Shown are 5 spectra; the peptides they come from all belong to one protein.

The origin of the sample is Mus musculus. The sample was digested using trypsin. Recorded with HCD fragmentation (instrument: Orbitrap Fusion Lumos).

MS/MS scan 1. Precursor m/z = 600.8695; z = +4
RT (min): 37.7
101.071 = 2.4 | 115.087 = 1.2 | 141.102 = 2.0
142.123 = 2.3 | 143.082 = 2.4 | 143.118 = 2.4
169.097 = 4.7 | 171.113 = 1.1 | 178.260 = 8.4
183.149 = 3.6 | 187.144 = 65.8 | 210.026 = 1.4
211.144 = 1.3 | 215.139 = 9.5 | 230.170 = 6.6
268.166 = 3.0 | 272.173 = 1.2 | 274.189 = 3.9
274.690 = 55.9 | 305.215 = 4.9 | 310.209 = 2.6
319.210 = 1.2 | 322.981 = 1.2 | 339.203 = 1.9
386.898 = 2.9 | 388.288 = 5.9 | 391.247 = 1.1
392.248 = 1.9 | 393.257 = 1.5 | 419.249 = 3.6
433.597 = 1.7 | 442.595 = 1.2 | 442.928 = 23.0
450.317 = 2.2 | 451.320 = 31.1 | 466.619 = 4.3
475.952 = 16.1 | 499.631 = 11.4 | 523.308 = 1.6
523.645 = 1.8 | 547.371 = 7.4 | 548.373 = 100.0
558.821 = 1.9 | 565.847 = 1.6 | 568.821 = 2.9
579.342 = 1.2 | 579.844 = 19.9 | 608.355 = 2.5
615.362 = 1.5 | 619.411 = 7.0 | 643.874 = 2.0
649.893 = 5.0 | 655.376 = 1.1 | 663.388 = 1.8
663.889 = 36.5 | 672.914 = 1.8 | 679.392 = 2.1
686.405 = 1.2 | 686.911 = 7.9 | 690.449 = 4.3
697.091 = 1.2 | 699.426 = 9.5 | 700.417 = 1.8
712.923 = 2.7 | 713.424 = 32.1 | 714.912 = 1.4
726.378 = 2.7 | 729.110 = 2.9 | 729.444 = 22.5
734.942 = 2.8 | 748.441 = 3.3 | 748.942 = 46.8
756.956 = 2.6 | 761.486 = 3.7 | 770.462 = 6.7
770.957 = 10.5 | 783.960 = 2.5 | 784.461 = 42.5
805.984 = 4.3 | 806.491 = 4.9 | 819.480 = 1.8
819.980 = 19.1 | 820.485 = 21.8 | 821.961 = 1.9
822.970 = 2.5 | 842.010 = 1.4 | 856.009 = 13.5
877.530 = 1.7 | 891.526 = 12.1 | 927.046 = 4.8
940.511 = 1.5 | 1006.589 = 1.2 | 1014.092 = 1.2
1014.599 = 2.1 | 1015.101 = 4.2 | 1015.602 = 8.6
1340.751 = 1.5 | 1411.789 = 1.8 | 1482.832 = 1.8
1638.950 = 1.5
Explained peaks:
* 451.320 = y1+ +K[TMTpro]
* 548.373 = y2+ +P
* 274.690 = y2++
* 619.411 = y3+ +A
* 310.209 = y3++
* 690.449 = y4+ +A
* 761.486 = y5+ +A
* 697.091 = y14+++
* 729.444 = y15+++ +P
* 215.139 = b2+ +TI
* 940.511 = b8+
* 686.911 = b9++ +K[TMTpro]
* 770.957 = b11++ +PA
* 820.485 = b12++ +V
* 856.009 = b13++ +A
* 891.526 = b14++ +A
* 927.046 = b15++ +A
* 187.144 = a2+
* 115.087 = internal AA-CO
* 141.102 = internal PA-CO
* 143.082 = internal AA
* 143.118 = internal AV-CO
* 169.097 = internal PA
* 171.113 = internal AV
* 183.149 = internal IP-CO
* 211.144 = internal IP
* 268.166 = internal PAV
* 339.203 = internal PAVA
* 726.378 = internal PITREE
* 305.215 = tag ion
Rank 1: TIPITREEK[TMTpro]PAVAAAPK[TMTpro] (99%)

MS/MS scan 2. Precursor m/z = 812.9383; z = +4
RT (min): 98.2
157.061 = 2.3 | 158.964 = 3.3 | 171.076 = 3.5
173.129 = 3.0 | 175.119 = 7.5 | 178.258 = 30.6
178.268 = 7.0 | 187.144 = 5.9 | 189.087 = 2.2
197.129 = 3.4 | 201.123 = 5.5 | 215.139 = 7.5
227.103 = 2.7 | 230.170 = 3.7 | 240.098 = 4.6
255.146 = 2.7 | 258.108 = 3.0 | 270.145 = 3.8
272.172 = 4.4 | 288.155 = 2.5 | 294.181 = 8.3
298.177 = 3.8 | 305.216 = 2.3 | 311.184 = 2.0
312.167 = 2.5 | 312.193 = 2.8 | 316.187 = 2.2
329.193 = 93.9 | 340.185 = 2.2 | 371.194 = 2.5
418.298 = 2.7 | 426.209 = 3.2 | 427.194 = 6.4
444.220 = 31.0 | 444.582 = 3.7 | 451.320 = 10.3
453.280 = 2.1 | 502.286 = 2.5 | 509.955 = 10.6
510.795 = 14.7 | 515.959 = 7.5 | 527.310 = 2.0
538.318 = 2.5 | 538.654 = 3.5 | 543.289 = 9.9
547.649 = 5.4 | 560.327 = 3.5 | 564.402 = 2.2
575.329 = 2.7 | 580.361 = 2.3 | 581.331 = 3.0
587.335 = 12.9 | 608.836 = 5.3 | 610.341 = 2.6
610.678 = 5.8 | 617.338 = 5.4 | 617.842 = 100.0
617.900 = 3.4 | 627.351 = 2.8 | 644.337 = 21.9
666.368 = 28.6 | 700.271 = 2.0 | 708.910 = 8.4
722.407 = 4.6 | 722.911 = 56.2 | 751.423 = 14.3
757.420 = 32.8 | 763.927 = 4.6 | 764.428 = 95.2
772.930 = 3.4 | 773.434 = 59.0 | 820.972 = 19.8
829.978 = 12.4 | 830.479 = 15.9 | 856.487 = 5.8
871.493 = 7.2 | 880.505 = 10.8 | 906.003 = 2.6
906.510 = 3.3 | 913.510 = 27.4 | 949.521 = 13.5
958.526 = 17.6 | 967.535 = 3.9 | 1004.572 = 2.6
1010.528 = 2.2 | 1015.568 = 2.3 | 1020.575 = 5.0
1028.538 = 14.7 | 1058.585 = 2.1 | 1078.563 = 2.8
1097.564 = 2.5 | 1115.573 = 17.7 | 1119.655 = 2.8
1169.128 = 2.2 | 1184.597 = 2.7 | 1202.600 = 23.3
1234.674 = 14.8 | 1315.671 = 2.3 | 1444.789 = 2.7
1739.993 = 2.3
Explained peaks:
* 175.119 = y1+ +R
* 272.172 = y2+ +P
* 329.193 = y3+ +G
* 444.220 = y4+ +N[Deamidated]
* 543.289 = y5+ +V
* 644.337 = y6+ +T
* 757.420 = y7+ +L
* 856.487 = y8+ +V
* 913.510 = y9+ +G
* 1028.538 = y10+ +D
* 1115.573 = y11+ +S
* 1202.600 = y12+ +S
* 453.280 = b5++
* 1020.575 = b6+ +D
* 510.795 = b6++
* 1119.655 = b7+ +V
* 560.327 = b7++
* 1234.674 = b8+ +D
* 617.842 = b8++
* 666.368 = b9++ +P
* 722.911 = b10++ +L
* 773.434 = b11++ +T
* 829.978 = b12++ +I
* 880.505 = b13++ +T
* 967.535 = b15++ +SS
* 255.146 = y2-NH3+
* 311.184 = y3-H2O+
* 312.167 = y3-NH3+
* 426.209 = y4-H2O+
* 427.194 = y4-NH3+
* 1010.528 = y10-H2O+
* 1097.564 = y11-H2O+
* 1184.597 = y12-H2O+
* 608.836 = b8-H2O++
* 764.428 = b11-H2O++
* 820.972 = b12-H2O++
* 871.493 = b13-H2O++
* 958.526 = b15-H2O++
* 1015.568 = b16-NH3++
* 1058.585 = b17-H2O++
* 171.076 = internal TS-H2O
* 173.129 = internal SL-CO
* 187.144 = internal LT-CO
* 189.087 = internal TS
* 197.129 = internal LT-H2O
* 201.123 = internal SL
* 215.139 = internal LT
* 270.145 = internal SSL-H2O
* 288.155 = internal SSL
* 294.181 = internal PLT-H2O
* 298.177 = internal TIT-H2O
* 312.193 = internal PLT
* 316.187 = internal TIT
* 305.216 = tag ion
* 830.479 = b12++ isotope
Rank 1: [TMTpro]-YRIPADVDPLTITSSLSSDGVLTVN[Deamidated]GPR (99%)

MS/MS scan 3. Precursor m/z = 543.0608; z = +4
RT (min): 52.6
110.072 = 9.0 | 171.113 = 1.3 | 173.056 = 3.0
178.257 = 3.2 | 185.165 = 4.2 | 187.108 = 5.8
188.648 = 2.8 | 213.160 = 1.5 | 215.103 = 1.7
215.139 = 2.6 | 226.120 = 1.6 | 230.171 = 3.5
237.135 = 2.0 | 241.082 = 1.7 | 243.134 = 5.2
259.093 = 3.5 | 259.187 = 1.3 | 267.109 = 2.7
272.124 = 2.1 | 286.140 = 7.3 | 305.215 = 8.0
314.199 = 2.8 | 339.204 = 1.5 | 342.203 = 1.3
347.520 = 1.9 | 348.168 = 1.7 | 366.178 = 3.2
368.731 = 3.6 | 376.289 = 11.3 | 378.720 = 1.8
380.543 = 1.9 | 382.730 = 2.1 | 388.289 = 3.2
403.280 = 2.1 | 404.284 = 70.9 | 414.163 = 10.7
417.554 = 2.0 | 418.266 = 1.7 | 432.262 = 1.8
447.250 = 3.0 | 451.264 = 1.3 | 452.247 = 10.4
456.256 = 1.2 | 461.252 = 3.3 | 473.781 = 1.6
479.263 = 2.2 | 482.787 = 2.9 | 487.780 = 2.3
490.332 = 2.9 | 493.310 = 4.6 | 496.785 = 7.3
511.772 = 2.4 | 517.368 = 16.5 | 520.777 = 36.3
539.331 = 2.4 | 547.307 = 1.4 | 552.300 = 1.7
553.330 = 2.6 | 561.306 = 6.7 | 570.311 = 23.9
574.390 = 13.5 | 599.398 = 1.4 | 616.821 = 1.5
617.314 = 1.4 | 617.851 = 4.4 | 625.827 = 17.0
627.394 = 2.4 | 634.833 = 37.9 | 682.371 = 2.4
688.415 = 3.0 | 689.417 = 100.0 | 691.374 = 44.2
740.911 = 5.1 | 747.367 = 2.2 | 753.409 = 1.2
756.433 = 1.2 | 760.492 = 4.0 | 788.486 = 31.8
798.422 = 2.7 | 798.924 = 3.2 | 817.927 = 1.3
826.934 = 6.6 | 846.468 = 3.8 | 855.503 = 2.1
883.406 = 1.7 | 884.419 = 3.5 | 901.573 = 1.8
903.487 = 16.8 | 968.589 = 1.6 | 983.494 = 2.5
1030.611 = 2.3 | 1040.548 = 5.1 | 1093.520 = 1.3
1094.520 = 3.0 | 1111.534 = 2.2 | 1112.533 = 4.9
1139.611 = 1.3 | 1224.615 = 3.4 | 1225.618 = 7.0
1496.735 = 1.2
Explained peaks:
* 414.163 = y3+ +HEE
* 846.468 = y4+ +K[TMTpro]
* 903.487 = y5+ +G
* 452.247 = y5++
* 1040.548 = y6+ +H
* 520.777 = y6++
* 347.520 = y6+++
* 1139.611 = y7+ +V
* 570.311 = y7++
* 380.543 = y7+++
* 634.833 = y8++ +E
* 691.374 = y9++ +I
* 461.252 = y9+++
* 740.911 = y10++ +V
* 798.422 = y11++ +D
* 826.934 = y12++ +G
* 404.284 = b1+ +[TMTpro]-V
* 517.368 = b2+ +L
* 574.390 = b3+ +G
* 689.417 = b4+ +D
* 788.486 = b5+ +V
* 901.573 = b6+ +I
* 1030.611 = b7+ +E
* 259.093 = y2-H2O+
* 511.772 = y6-H2O++
* 561.306 = y7-H2O++
* 625.827 = y8-H2O++
* 682.371 = y9-H2O++
* 817.927 = y12-H2O++
* 376.289 = a1+
* 760.492 = a5+
* 171.113 = internal LG
* 173.056 = internal GD
* 185.165 = internal VI-CO
* 187.108 = internal DV-CO
* 213.160 = internal VI
* 215.103 = internal DV
* 215.139 = internal IE-CO
* 237.135 = internal VH
* 243.134 = internal IE
* 267.109 = internal HE
* 272.124 = internal GDV
* 286.140 = internal LGD
* 342.203 = internal VIE
* 348.168 = internal EVH-H2O
* 366.178 = internal EVH
* 479.263 = internal IEVH
* 490.332 = internal GK[TMTpro]
* 627.394 = internal HGK[TMTpro]
* 756.433 = internal GK[TMTpro]HE
* 110.072 = imm. H
* 305.215 = tag ion
* 798.924 = y11++ isotope
Rank 1: [TMTpro]-VLGDVIEVHGK[TMTpro]HEE (99%)

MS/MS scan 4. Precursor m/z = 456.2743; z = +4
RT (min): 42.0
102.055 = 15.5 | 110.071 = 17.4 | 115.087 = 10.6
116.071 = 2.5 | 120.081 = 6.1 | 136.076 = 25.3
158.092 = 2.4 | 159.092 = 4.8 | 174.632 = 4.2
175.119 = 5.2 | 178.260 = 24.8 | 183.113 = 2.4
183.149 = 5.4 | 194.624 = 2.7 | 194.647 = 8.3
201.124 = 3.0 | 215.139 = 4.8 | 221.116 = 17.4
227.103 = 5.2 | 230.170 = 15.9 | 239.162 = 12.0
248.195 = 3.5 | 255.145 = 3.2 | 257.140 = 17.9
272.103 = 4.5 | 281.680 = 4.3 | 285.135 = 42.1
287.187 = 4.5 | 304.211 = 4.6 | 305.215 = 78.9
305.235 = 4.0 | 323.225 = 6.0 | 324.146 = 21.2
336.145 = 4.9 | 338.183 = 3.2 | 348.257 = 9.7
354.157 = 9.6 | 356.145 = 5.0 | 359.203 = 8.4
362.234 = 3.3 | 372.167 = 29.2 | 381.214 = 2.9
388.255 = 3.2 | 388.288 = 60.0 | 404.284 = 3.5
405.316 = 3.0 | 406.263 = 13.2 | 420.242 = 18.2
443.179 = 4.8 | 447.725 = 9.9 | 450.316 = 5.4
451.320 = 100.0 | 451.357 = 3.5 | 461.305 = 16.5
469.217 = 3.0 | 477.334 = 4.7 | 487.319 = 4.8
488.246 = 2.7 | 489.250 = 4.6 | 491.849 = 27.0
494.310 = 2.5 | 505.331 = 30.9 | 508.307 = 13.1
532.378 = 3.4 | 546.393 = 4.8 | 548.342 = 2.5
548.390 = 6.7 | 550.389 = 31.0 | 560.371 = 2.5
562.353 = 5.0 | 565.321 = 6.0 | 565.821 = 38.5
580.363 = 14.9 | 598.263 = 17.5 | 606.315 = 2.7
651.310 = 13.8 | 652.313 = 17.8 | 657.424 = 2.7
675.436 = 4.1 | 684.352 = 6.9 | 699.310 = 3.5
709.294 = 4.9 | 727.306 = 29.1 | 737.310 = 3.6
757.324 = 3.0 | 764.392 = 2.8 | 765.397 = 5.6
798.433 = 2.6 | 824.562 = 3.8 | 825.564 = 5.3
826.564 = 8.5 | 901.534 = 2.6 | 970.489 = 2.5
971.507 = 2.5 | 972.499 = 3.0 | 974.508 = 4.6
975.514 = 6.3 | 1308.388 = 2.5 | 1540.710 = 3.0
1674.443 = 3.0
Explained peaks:
* 451.320 = y1+ +K[TMTpro]
* 550.389 = y2+ +V
* 491.849 = y3++ +K[TMTpro]
* 548.390 = y4++ +L
* 285.135 = b2+ +HF
* 372.167 = b3+ +S
* 469.217 = b4+ +P
* 598.263 = b5+ +E
* 727.306 = b6+ +E
* 532.378 = y2-H2O+
* 354.157 = b3-H2O+
* 709.294 = b6-H2O+
* 257.140 = a2+
* 699.310 = a6+
* 356.145 = internal PEE
* 443.179 = internal SPEE
* 657.424 = internal ELK[TMTpro]-H2O
* 675.436 = internal ELK[TMTpro]
* 901.534 = internal PEELK[TMTpro]
* 102.055 = imm. E
* 110.071 = imm. H
* 120.081 = imm. F
* 305.215 = tag ion
Rank 1: HFSPEELK[TMTpro]VK[TMTpro] (99%)

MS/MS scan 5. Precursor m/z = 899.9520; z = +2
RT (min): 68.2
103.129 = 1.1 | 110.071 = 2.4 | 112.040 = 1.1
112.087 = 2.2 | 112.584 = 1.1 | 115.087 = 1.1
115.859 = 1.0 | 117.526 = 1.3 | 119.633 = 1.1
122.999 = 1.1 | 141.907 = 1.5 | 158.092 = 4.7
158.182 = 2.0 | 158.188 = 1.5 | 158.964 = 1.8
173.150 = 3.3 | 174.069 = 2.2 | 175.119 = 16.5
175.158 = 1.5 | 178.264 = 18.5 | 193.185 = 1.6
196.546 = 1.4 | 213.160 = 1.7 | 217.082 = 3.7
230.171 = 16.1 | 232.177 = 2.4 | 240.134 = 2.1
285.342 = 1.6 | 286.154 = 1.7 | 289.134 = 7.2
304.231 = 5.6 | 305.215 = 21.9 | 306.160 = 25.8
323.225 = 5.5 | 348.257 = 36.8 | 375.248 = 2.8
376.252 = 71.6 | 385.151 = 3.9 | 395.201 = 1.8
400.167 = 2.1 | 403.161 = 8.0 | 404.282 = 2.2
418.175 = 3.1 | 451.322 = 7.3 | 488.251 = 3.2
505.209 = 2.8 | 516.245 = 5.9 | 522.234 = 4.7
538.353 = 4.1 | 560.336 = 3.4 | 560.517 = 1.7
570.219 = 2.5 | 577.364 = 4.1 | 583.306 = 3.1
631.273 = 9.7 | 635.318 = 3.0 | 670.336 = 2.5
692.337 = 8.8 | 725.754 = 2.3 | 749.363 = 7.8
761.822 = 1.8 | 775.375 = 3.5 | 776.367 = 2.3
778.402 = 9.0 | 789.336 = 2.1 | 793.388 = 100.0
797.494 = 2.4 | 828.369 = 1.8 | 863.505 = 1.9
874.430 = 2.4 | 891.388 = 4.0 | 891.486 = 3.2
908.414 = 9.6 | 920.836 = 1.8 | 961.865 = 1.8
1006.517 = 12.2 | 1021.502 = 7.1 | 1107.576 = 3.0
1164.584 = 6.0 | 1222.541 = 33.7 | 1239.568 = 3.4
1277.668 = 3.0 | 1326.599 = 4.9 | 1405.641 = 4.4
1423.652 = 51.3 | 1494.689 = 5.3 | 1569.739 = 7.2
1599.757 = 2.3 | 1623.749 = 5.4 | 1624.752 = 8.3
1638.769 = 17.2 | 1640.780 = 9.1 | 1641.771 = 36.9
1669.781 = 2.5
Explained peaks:
* 175.119 = y1+ +R
* 306.160 = y2+ +M
* 522.234 = y4+ +SE
* 635.318 = y5+ +L
* 692.337 = y6+ +G
* 793.388 = y7+ +T
* 908.414 = y8+ +D
* 1021.502 = y9+ +I
* 1239.568 = y10+ +W[Dioxidation]
* 1326.599 = y11+ +S
* 1423.652 = y12+ +P
* 376.252 = b1+ +[TMTpro]-A
* 560.336 = b3+ +PS
* 778.402 = b4+ +W[Dioxidation]
* 891.486 = b5+ +I
* 1006.517 = b6+ +D
* 1164.584 = b8+ +TG
* 1277.668 = b9+ +L
* 158.092 = y1-NH3+
* 289.134 = y2-NH3+
* 418.175 = y3-NH3+
* 505.209 = y4-NH3+
* 775.375 = y7-H2O+
* 776.367 = y7-NH3+
* 891.388 = y8-NH3+
* 1222.541 = y10-NH3+
* 1405.641 = y12-H2O+
* 348.257 = a1+
* 217.082 = internal DT
* 385.151 = internal PSW[Dioxidation]-H2O
* 403.161 = internal PSW[Dioxidation]
* 516.245 = internal PSW[Dioxidation]I
* 631.273 = internal PSW[Dioxidation]ID
* 112.087 = imm. R-NH3
* 305.215 = tag ion
Rank 1: [TMTpro]-APSW[Dioxidation]IDTGLSEMR (90%)

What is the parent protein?
Alpha-crystallin B chain (Cryab, P23927).

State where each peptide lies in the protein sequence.
APSWIDTGLSEMR (57-69), HFSPEELKVK (83-92), VLGDVIEVHGKHEE (93-106), YRIPADVDPLTITSSLSSDGVLTVNGPR (122-149), TIPITREEKPAVAAAPK (158-174).

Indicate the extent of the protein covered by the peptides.
82 of 175 residues; coverage 47%.